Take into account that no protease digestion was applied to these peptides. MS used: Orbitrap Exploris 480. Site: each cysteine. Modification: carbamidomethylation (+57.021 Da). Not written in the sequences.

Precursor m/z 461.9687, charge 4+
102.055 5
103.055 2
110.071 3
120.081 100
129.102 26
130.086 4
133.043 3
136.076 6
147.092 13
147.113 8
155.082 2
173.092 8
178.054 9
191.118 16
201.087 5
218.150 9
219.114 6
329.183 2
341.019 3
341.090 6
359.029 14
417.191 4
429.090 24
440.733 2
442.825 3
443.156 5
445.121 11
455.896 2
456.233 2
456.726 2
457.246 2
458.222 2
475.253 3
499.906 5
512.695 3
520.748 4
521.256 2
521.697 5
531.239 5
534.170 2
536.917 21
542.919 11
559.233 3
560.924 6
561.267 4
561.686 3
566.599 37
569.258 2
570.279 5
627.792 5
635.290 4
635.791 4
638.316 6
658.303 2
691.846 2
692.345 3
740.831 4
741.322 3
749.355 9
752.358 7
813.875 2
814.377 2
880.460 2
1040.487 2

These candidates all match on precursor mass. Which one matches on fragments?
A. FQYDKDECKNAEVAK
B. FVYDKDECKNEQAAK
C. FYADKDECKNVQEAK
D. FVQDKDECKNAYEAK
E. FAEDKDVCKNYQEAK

FAEDKDVCKNYQEAK, choice E.

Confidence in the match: 99%
Ion assignments:
120.081 Imm-F
566.599 y14^3+
129.102 y1-H2O
191.118 a2
542.919 y13^3+
218.150 y2
749.355 y12^2+
173.092 int(AE-CO)
147.113 y1
752.358 y6
219.114 b2
638.316 y5
136.076 Imm-Y
102.055 Imm-E
201.087 int(AE)
627.792 y10^2+
570.279 y9^2+
499.906 y12^3+
130.086 y1-NH3
520.748 y8^2+
740.831 b12-H2O^2+
133.043 Imm-C(cam)
475.253 y4
741.322 b12-NH3^2+
692.345 y11^2+ isotope
691.846 y11^2+
880.460 y7
814.377 y13^2+ isotope
458.222 y4-NH3
813.875 y13^2+
329.183 y3-H2O
440.733 y7^2+
457.246 y4-H2O
1040.487 y8